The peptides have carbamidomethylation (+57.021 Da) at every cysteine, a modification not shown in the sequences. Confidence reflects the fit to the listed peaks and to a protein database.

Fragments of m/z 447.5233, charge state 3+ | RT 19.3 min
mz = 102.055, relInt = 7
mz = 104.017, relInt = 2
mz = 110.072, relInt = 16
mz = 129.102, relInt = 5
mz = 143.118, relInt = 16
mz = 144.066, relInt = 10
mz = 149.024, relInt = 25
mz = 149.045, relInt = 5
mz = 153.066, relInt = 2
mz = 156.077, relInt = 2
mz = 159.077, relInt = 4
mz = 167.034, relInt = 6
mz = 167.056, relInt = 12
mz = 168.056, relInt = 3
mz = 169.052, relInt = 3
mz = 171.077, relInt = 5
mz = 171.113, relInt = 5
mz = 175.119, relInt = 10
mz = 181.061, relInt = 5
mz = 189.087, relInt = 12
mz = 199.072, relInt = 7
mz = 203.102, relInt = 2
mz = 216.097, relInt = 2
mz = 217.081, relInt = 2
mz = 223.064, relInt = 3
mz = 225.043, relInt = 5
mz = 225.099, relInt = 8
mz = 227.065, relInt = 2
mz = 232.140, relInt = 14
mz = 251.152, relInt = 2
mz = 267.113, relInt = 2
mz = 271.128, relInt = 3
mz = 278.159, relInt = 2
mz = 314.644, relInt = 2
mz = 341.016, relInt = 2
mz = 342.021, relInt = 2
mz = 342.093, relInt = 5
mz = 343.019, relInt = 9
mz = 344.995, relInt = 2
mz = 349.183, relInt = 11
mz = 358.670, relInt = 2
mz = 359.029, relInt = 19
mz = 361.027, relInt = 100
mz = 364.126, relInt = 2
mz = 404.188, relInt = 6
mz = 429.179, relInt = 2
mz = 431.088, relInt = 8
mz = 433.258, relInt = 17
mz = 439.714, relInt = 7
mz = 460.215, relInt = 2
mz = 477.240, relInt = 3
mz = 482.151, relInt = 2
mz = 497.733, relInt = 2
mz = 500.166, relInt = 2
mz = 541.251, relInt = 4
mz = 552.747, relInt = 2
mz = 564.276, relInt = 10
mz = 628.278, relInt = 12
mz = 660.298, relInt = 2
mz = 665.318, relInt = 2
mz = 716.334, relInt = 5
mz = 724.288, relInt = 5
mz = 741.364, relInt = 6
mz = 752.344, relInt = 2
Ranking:
- EDDASASTSQSSR - 0.90
PTMs: none
Calculated monoisotopic mass: 1339.5488 Da
Bonds covered: 6 of 12
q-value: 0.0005
Protein's organism: Mus musculus
Precursor neutral mass: 1339.548 Da
Annotation:
102.055 → a1
175.119 → y1
217.081 → a2
227.065 → b2-H2O
342.093 → b3-H2O
349.183 → y3
460.215 → y4-NH3
477.240 → y4
500.166 → b5-H2O
564.276 → y5
665.318 → y6
752.344 → y7
Further peaks fit a co-eluting peptide: DTENHISHGDGR [z=3] - y2 232.140, y4 404.188, y5 541.251, y6 628.278, y7 741.364

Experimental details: The sample was sourced from Mus musculus. Sample details: strain: Pkd1 flox/flox; Pax8rtTA; TetOCre; material: primary kidney cell culture; extract: anti-Anks3 immunoprecipitate, 75 kDa gel band. Digestion protease: trypsin. The instrument in this experiment was Q Exactive Plus.